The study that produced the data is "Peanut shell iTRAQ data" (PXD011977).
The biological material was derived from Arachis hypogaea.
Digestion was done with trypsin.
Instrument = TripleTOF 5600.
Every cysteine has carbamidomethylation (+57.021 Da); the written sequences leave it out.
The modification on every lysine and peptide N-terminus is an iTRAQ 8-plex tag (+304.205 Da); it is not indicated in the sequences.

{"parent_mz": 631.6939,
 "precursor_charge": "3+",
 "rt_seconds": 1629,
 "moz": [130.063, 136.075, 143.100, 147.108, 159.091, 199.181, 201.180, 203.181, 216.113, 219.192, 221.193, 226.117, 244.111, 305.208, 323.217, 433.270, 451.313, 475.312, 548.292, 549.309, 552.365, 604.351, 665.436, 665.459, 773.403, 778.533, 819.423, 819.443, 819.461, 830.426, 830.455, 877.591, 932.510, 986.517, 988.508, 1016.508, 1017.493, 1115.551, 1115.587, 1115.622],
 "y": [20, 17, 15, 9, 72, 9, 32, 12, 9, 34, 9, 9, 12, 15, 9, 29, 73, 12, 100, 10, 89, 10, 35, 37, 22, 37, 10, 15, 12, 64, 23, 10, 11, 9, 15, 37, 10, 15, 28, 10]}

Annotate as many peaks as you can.
451.313 y1, 552.365 y2, 665.459 y3, 778.533 y4, 877.591 y5, 433.270 b1, 548.292 b2, 773.403 b4, 830.426 b5, 1016.508 b6, 1115.587 b7, 988.508 a6, 226.117 internal-PQ, 159.091 imm W

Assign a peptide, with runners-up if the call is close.
QDPQGWVILTK
Posterior probability: 99%
Competing matches: none close

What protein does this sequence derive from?
Protein SIEVE ELEMENT OCCLUSION B (Ahy_B09g097957, A0A444XQB3), residues 549 to 559 (not unique: other genes encoding it, 1).